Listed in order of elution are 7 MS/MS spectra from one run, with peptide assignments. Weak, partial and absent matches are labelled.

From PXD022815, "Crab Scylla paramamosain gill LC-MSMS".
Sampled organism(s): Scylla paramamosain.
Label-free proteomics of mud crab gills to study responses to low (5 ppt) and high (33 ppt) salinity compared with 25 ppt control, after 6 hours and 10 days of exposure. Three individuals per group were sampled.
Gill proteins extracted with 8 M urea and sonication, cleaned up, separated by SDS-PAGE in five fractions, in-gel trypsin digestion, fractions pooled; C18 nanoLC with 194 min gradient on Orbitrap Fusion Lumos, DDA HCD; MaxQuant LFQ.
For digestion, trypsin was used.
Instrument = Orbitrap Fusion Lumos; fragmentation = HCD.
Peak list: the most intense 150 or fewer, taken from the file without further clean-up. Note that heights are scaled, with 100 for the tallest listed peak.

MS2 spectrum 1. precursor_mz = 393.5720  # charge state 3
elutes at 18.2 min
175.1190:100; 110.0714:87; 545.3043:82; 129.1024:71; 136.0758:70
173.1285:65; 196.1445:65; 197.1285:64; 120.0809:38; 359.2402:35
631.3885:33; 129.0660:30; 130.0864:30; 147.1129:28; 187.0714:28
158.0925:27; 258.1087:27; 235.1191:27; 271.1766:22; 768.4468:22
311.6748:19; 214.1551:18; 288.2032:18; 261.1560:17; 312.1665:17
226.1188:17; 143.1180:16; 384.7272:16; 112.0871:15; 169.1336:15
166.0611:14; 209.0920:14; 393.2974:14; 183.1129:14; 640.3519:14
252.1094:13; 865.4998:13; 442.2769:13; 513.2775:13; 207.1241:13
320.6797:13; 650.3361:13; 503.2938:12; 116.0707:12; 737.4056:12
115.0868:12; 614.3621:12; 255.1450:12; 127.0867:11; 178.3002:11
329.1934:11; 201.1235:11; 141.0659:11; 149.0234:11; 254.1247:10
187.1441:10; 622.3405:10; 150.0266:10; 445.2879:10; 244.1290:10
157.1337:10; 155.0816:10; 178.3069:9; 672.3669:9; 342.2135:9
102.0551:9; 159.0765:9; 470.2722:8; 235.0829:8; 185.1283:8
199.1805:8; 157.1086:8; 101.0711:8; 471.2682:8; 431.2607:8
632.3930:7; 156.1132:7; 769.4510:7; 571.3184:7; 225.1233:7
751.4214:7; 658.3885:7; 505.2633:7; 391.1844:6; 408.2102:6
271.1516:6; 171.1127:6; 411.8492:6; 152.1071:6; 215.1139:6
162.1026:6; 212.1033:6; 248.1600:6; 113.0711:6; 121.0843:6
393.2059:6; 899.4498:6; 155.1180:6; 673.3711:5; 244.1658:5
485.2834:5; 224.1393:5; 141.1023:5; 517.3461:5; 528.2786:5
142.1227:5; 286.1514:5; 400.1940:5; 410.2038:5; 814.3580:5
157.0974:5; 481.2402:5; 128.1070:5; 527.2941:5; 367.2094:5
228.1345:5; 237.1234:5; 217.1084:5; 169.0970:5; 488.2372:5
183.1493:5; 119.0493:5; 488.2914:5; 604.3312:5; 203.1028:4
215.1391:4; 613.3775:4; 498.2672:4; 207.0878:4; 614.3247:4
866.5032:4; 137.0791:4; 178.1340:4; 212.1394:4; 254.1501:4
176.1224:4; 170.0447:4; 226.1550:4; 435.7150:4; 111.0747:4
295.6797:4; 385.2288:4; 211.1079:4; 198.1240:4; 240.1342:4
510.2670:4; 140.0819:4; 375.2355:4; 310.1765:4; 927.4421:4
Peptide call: LSLPHNRLTK
Assignment confidence: 98%
PTMs: none | Molecular formula: C52H91N17O14 | Precursor mass error: +0.9 ppm | Matched intensity: 25% | Taxon: Scylla paramamosain
Assignments:
110.07	imm H
129.10	y1-H2O
173.13	a2
631.39	y5
130.09	y1-NH3
147.11	y1
768.45	y6
384.73	y6 2+
112.09	imm R-NH3
183.11	b2-H2O
865.50	y7
116.07	y2-NH3 2+
614.36	y5-NH3
201.12	b2
632.39	y5 13C
769.45	y6 13C
751.42	y6-NH3
505.26	internal-PHNR
408.21	internal-HNR
248.16	y2
485.28	internal-NRLT
517.35	y4
613.38	y5-H2O
866.50	y7 13C
111.07	imm H 13C
385.23	y6 2+ 13C

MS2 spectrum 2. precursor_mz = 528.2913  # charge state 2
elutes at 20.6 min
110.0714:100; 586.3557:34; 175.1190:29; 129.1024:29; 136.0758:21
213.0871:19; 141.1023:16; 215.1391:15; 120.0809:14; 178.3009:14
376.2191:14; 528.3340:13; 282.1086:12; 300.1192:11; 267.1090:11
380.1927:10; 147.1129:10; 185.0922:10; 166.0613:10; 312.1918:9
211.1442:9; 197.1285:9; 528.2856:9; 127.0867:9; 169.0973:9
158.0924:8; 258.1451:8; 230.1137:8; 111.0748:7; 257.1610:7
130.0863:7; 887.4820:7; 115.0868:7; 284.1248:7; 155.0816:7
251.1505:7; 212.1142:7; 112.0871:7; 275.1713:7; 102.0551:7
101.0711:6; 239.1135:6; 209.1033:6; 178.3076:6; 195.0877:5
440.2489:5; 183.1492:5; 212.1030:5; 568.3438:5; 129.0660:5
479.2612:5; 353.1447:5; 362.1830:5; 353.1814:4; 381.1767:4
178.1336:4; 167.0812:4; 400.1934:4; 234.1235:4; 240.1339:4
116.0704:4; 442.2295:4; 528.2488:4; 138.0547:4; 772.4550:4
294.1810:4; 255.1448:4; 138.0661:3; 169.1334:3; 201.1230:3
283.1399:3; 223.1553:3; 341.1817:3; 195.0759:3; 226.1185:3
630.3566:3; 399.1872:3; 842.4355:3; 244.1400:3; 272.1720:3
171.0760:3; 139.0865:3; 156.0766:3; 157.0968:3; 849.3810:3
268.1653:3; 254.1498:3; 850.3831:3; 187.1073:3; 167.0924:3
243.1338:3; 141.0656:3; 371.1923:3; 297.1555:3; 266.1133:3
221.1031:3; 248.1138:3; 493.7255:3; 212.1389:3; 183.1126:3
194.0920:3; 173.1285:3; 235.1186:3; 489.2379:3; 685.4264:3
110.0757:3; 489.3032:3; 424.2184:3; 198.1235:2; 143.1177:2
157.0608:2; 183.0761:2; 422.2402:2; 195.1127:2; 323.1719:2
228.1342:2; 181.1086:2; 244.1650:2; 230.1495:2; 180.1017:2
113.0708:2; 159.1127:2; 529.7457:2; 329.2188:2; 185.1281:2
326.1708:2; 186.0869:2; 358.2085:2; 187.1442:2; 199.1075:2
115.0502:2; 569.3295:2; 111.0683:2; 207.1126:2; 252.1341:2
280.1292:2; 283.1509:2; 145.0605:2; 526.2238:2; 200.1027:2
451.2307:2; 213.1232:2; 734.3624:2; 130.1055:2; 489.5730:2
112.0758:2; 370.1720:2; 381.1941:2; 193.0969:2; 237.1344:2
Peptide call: unknown

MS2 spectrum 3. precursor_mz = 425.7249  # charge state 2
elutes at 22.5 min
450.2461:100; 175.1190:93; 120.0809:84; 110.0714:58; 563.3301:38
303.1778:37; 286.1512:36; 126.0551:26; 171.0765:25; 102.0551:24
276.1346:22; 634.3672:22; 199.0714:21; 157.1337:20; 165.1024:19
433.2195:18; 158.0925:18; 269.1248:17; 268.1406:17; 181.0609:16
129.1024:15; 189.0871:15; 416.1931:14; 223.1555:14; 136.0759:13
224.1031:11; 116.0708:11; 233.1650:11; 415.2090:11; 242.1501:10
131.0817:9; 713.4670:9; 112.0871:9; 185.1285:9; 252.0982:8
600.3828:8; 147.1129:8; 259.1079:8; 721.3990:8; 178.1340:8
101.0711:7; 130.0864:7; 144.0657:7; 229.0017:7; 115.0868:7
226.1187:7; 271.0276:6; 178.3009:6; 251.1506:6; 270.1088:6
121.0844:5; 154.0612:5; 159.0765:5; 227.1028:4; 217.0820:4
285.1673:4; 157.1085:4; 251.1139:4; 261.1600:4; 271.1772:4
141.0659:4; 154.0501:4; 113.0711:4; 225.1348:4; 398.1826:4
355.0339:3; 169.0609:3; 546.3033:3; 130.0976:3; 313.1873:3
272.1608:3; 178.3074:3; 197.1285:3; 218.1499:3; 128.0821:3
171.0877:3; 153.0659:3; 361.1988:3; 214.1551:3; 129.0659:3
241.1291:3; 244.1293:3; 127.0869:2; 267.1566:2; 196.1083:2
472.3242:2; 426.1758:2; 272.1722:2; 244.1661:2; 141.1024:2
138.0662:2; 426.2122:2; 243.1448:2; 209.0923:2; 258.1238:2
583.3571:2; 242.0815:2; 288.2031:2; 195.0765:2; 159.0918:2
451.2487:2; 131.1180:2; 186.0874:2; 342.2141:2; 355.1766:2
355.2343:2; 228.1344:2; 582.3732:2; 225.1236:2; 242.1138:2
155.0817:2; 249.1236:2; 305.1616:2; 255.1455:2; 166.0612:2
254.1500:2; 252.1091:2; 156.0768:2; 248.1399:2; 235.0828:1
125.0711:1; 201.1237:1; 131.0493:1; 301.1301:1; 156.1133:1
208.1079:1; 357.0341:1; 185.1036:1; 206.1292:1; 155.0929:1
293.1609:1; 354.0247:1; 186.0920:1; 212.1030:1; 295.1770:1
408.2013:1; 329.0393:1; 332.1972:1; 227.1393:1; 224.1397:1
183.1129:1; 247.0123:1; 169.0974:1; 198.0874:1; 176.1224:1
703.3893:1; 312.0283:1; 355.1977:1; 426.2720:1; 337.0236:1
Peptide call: ESALFQR
Assignment confidence: 98%
PTMs: none | Molecular formula: C37H59N11O12 | Precursor mass error: +0.9 ppm | Matched intensity: 54% | Taxon: Scylla paramamosain
Assignments:
450.25	y3
175.12	y1
120.08	imm F
563.33	y4
303.18	y2
286.15	y2-NH3
102.06	a1
276.13	internal-FQ
634.37	y5
199.07	b2-H2O
157.13	internal-AL-CO
433.22	y3-NH3
158.09	y1-NH3
189.09	a2
233.17	internal-LF-CO
131.08	internal-SA-CO
112.09	imm R-NH3
185.13	internal-AL
721.40	y6
101.07	imm Q
270.11	b3-H2O
121.08	imm F 13C
159.08	internal-SA
217.08	b2
285.17	y2-H2O
157.11	y1-H2O
261.16	internal-LF
141.07	internal-SA-H2O
546.30	y4-NH3
272.16	internal-SAL
451.25	y3 13C
254.15	internal-SAL-H2O
248.14	internal-FQ-CO
332.20	internal-ALF
176.12	y1 13C
703.39	y6-H2O

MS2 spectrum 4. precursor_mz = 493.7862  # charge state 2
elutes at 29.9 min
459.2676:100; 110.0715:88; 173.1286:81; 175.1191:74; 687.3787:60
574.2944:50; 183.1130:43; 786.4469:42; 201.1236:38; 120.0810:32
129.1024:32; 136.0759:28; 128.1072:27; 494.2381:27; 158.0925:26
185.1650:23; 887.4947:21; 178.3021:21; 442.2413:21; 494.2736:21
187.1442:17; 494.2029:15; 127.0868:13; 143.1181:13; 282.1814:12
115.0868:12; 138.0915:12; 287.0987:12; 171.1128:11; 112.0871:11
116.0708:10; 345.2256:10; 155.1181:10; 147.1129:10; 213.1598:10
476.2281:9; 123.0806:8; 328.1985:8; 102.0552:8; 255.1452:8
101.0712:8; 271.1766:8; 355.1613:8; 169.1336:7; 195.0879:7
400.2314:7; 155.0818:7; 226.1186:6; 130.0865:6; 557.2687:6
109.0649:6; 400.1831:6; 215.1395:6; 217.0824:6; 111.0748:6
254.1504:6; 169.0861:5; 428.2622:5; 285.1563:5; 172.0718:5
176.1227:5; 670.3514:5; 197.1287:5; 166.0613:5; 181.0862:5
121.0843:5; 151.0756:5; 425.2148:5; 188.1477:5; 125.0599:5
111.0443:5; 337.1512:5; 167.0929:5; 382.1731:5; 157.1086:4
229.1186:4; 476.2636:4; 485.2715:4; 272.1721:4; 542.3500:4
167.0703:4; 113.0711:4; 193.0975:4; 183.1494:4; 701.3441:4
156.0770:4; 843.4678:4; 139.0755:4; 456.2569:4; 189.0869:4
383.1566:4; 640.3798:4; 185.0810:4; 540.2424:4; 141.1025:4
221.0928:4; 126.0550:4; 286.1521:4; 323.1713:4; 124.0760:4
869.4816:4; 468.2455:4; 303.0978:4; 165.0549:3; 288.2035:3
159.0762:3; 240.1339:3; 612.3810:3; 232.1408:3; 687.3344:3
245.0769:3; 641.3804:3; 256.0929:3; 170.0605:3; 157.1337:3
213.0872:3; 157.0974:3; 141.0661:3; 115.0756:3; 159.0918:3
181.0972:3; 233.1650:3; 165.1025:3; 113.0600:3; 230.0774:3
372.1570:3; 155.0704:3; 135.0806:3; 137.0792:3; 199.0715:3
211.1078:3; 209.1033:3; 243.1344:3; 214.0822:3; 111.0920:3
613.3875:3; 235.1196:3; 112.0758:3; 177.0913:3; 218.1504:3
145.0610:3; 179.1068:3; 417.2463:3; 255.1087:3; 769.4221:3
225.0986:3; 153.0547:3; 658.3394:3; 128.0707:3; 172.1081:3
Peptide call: VTVLDNGLR
Assignment confidence: 99%
PTMs: none | Molecular formula: C42H75N13O14 | Precursor mass error: +2.2 ppm | Matched intensity: 48% | Taxon: Scylla paramamosain
Assignments:
459.27	y4
173.13	a2
175.12	y1
687.38	y6
574.29	y5
183.11	b2-H2O
786.45	y7
201.12	b2
158.09	y1-NH3
185.17	internal-VL-CO
887.49	y8
442.24	y4-NH3
143.12	internal-GL-CO
282.18	b3-H2O
287.10	internal-DNG
171.11	internal-GL
112.09	imm R-NH3
345.23	y3
213.16	internal-VL
328.20	y3-NH3
271.18	y2-NH3
557.27	y5-NH3
400.18	internal-LDNG
285.16	internal-NGL
172.07	internal-NG
176.12	y1 13C
670.35	y6-NH3
157.11	y1-H2O
229.12	internal-LD
485.27	precursor-NH3 2+
869.48	y8-H2O
288.20	y2
230.08	internal-DN
769.42	y7-NH3

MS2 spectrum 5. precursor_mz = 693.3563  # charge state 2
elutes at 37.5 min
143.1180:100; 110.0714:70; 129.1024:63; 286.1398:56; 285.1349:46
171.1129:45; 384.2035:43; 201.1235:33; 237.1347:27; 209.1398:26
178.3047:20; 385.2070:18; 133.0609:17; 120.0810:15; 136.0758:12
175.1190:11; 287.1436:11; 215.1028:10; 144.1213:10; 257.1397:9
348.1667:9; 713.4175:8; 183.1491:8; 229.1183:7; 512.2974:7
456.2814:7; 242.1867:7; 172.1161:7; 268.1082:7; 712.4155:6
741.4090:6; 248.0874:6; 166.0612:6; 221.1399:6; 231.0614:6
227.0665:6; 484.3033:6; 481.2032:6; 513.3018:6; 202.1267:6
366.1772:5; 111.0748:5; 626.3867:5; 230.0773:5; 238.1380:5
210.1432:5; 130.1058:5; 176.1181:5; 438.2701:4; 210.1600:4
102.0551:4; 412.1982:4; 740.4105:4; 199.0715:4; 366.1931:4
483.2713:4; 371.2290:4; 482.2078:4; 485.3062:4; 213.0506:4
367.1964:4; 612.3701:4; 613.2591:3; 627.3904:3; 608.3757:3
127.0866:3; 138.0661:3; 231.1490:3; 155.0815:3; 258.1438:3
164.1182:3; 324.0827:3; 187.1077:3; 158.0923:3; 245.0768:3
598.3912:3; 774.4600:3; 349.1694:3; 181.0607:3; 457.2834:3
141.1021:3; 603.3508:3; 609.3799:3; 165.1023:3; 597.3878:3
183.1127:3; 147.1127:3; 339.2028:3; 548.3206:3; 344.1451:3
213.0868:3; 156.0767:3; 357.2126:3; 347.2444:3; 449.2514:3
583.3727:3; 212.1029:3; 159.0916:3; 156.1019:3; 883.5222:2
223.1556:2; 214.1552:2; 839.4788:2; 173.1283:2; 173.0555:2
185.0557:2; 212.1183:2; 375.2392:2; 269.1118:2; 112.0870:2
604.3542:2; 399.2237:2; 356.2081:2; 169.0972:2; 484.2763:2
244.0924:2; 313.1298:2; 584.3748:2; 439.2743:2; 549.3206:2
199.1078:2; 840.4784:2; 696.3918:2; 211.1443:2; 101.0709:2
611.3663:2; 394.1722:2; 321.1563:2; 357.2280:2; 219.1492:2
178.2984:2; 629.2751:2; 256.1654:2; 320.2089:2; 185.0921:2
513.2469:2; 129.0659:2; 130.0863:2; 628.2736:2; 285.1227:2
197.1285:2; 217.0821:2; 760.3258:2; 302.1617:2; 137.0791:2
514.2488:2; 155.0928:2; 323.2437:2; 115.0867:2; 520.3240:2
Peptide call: AVDIKVFHVEDN
Assignment confidence: 35%
Other possibilities: something unlisted, 65%
Assignments:
143.12	a2
110.07	imm H
286.14	b3
171.11	b2
384.20	internal-VFH
385.21	internal-VFH 13C
133.06	y1
120.08	imm F
287.14	b3 13C
144.12	a2 13C
348.17	internal-HVE-H2O
512.30	internal-KVFH
456.28	internal-VDIK
172.12	b2 13C
248.09	y2
231.06	y2-NH3
481.20	internal-HVED
366.18	internal-HVE
111.07	imm H 13C
626.39	b6
230.08	y2-H2O
102.06	imm E
483.27	internal-VFHV
371.23	a4
482.21	internal-HVED 13C
613.26	y5
627.39	b6 13C
608.38	b6-H2O
598.39	a6
349.17	internal-HVE-H2O 13C
457.28	internal-VDIK 13C
344.15	internal-VED
357.21	internal-DIK
375.24	internal-KVF
399.22	b4
484.28	internal-VFHV 13C
513.25	internal-FHVE
760.33	y6

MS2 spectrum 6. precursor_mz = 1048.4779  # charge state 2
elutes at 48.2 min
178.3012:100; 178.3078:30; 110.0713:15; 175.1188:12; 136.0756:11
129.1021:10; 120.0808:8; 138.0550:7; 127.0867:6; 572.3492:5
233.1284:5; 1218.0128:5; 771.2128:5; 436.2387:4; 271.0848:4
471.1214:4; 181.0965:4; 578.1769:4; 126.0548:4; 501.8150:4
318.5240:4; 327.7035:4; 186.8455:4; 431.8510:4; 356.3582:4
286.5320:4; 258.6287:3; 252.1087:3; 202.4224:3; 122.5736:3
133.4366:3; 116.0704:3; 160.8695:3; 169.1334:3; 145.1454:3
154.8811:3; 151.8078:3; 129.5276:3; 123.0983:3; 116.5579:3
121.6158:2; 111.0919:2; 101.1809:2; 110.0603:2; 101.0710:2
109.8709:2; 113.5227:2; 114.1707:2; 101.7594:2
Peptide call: no peptide assigned

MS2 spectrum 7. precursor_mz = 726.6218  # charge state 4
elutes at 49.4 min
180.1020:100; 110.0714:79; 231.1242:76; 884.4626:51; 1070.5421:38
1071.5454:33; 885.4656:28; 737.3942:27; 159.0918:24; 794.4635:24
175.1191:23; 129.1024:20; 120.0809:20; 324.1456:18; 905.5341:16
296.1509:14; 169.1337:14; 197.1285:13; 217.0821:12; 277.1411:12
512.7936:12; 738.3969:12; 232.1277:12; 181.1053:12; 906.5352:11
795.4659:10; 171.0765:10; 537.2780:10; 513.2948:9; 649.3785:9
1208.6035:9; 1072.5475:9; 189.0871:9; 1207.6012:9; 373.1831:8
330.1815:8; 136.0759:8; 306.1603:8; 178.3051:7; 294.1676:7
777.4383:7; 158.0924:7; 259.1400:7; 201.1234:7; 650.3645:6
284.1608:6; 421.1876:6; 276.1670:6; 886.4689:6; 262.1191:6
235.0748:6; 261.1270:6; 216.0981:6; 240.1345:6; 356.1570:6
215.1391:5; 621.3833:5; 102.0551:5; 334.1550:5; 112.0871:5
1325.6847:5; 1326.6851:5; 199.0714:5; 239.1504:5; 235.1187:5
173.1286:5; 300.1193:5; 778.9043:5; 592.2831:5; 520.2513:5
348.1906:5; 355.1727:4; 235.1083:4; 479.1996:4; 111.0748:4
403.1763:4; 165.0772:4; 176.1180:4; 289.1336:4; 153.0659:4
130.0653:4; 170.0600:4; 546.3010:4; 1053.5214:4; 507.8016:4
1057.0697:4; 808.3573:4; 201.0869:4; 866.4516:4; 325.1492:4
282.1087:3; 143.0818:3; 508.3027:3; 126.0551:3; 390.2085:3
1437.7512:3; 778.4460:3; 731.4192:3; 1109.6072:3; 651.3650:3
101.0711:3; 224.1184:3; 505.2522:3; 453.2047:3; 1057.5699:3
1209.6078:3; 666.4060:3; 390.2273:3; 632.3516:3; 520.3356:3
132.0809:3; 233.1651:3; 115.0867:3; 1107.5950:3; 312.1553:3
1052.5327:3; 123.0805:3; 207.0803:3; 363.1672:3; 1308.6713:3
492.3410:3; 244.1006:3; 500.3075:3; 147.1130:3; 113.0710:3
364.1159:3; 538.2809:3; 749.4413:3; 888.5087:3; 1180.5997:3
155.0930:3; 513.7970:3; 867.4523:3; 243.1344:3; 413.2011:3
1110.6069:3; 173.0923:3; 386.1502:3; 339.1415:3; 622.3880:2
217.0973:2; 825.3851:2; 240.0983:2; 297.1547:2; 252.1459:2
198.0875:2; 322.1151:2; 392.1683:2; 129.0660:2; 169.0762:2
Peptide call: LM(+15.99)SELSDHRLLEQKHWFSLFNTR
Assignment confidence: 90%
PTMs: oxidation on M2 | Molecular formula: C130H199N37O37S | Precursor mass error: +1.1 ppm | Matched intensity: 42% | Taxon: Scylla paramamosain
Assignments:
110.07	imm H
884.46	y7
1070.54	y8
1071.55	y8 13C
885.47	y7 13C
737.39	y6
159.09	imm W
175.12	y1
120.08	imm F
197.13	b2-CH4SO
738.40	y6 13C
537.28	y4
1208.60	y9 13C
1072.55	y8 13C2
1207.60	y9
373.18	y3-NH3
330.18	internal-FSL-H2O
158.09	y1-NH3
259.14	y2-NH3
650.36	y5
284.16	b3-CH4SO
421.19	internal-WFS
276.17	y2
886.47	y7 13C2
261.13	b2
102.06	imm E
112.09	imm R-NH3
520.25	y4-NH3
348.19	internal-FSL
111.07	imm H 13C
403.18	internal-WFS-H2O
1053.52	y8-NH3
866.45	y7-H2O
390.21	y3
651.37	y5 13C
101.07	imm Q
1209.61	y9 13C2
632.35	y5-H2O
520.34	internal-HRLL
1052.53	y8-H2O
363.17	internal-FNT
364.12	internal-M(+15.99)SE
538.28	y4 13C
867.45	y7-H2O 13C
413.20	b4-CH4SO